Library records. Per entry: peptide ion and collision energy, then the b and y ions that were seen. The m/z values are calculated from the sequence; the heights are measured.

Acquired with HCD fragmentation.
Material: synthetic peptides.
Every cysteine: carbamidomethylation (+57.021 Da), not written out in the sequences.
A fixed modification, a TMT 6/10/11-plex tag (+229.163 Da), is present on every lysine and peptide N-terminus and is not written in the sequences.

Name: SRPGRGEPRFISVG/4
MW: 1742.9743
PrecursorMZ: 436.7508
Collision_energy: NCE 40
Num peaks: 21
175.108 166 y_2
237.155 435 b_2++
261.831 90 b_5+++
280.838 51 b_6+++
314.192 102 b_4++
317.202 102 b_1
323.852 410 b_7+++
356.203 102 b_8+++
388.227 141 y_7++
392.243 77 b_5++
408.237 999 b_9+++
420.754 128 b_6++
457.260 448 b_10+++
473.303 38 b_2
485.275 538 b_7++
494.955 410 b_11+++
523.965 179 b_12+++
533.801 218 b_8++
636.346 141 y_12++
685.386 115 b_10++
775.446 141 y_7

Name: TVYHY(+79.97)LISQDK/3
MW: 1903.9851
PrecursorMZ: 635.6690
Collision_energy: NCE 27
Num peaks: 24
310.184 10 y_3++
353.700 30 y_4++
365.708 100 b_4++
376.276 150 y_1
410.242 10 y_5++
430.286 10 b_2
487.223 589 b_5++
491.303 200 y_2
543.765 999 b_6++
593.350 60 b_3
600.307 609 b_7++
619.361 180 y_3
643.823 180 b_8++
656.829 20 y_8++
706.393 619 y_4
707.852 60 b_9++
730.409 30 b_4
738.360 10 y_9++
765.366 80 b_10++
819.477 180 y_5
932.561 60 y_6
1086.522 10 b_6
1175.591 20 y_7
1199.606 10 b_7

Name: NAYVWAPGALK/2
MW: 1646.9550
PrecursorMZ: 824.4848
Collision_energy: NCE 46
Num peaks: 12
344.213 869 b_1
376.276 310 y_1
415.250 999 b_2
489.360 120 y_2
560.397 50 y_3
578.314 949 b_3
617.418 80 y_4
677.382 340 b_4
714.471 240 y_5
785.508 40 y_6
863.461 50 b_5
934.498 10 b_6

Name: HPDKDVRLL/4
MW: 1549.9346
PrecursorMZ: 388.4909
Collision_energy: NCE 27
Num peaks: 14
132.102 20 y_1
184.118 170 b_1++
290.158 100 b_3++
312.860 20 b_4+++
351.203 90 b_5+++
367.229 609 b_1
395.578 999 y_8+++
401.287 40 y_3
486.824 220 y_6++
500.355 180 y_4
526.300 10 b_5++
544.337 410 y_7++
592.864 180 y_8++
615.382 60 y_5

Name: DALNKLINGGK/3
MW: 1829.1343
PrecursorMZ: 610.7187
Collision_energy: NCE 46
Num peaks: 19
345.197 999 b_1
376.276 310 y_1
416.234 480 b_2
433.297 130 y_2
490.319 340 y_3
500.813 390 b_5++
529.318 330 b_3
557.355 160 b_6++
594.397 20 y_7++
604.362 549 y_4
613.897 40 b_7++
643.361 330 b_4
651.419 20 y_8++
670.919 30 b_8++
707.961 20 y_9++
717.446 280 y_5
743.479 40 y_10++
830.530 180 y_6
1000.619 30 b_5

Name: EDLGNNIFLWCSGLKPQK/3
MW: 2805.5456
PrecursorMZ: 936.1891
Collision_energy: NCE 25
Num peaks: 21
376.276 230 y_1
474.240 384 b_2
564.879 154 y_6++
587.324 77 b_3
601.387 845 y_3
608.395 77 y_7++
688.410 154 y_8++
781.450 230 y_9++
837.992 154 y_10++
911.526 154 y_11++
958.645 154 y_4
985.515 154 b_7
1103.590 999 b_15++
1110.622 154 y_15++
1132.584 154 b_8
1167.164 384 y_16++
1215.782 77 y_7
1216.146 77 b_17++
1224.677 154 y_17++
1245.668 230 b_9
1375.813 77 y_8

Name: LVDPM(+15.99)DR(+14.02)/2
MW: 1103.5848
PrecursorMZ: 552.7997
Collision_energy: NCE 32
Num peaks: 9
189.135 190 y_1
304.162 10 y_2
343.254 70 b_1
442.323 50 b_2
548.250 519 y_4
557.350 999 b_3
762.345 20 y_6
801.438 10 b_5
916.465 40 b_6

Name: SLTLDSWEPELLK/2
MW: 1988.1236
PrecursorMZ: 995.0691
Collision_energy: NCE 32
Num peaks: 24
317.202 190 b_1
376.276 480 y_1
430.286 230 b_2
489.360 210 y_2
531.334 280 b_3
602.444 210 y_3
644.418 180 b_4
731.486 30 y_4
759.445 829 b_5
828.539 999 y_5
846.477 270 b_6
957.582 250 y_6
1032.556 180 b_7
1143.661 190 y_7
1161.599 649 b_8
1230.693 450 y_8
1258.652 20 b_9
1345.720 180 y_9
1387.694 110 b_10
1458.804 90 y_10
1500.778 90 b_11
1559.852 100 y_11
1613.862 90 b_12
1672.936 40 y_12

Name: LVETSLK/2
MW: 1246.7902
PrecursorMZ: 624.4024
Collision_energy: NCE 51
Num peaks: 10
343.254 999 b_1
376.276 380 y_1
442.323 310 b_2
489.360 100 y_2
571.365 290 b_3
576.392 90 y_3
672.413 90 b_4
677.440 60 y_4
759.445 40 b_5
806.482 30 y_5

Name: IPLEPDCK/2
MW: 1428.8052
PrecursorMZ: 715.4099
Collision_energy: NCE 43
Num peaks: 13
343.254 889 b_1
374.697 50 y_4++
376.276 270 y_1
440.307 50 b_2
536.306 849 y_2
553.391 70 b_3
651.333 130 y_3
682.434 110 b_4
748.386 999 y_4
877.429 120 y_5
894.513 20 b_6
990.513 50 y_6
1087.566 350 y_7

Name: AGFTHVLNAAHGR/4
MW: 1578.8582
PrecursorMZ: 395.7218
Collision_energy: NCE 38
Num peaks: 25
120.081 250 imm. F
175.119 300 y_1
185.103 340 y_3++
220.622 50 y_4++
232.140 549 y_2
256.140 40 y_5++
301.207 130 b_1
313.162 40 y_6++
358.229 440 b_2
369.199 689 y_3
369.704 30 y_7++
372.206 999 b_5++
421.740 370 b_6++
440.236 270 y_4
478.282 140 b_7++
505.297 450 b_3
511.274 170 y_5
535.303 130 b_8++
570.822 50 b_9++
606.345 629 b_4
625.316 250 y_6
738.401 140 y_7
743.404 130 b_5
837.469 50 y_8
842.472 10 b_6

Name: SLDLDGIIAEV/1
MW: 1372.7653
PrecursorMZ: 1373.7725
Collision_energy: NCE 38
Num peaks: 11
317.202 270 b_1
430.286 140 b_2
545.313 999 b_3
658.397 150 b_4
773.424 729 b_5
829.467 20 y_8
830.446 869 b_6
943.530 340 b_7
1056.614 100 b_8
1127.651 40 b_9
1256.694 10 b_10

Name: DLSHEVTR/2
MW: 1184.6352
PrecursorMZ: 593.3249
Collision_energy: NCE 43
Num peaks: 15
175.119 999 y_1
276.167 80 y_2
341.690 170 b_4++
345.197 500 b_1
375.235 100 y_3
406.211 150 b_5++
421.230 90 y_7++
458.281 180 b_2
504.278 60 y_4
545.313 549 b_3
641.337 40 y_5
682.372 110 b_4
728.369 40 y_6
811.415 100 b_5
841.453 170 y_7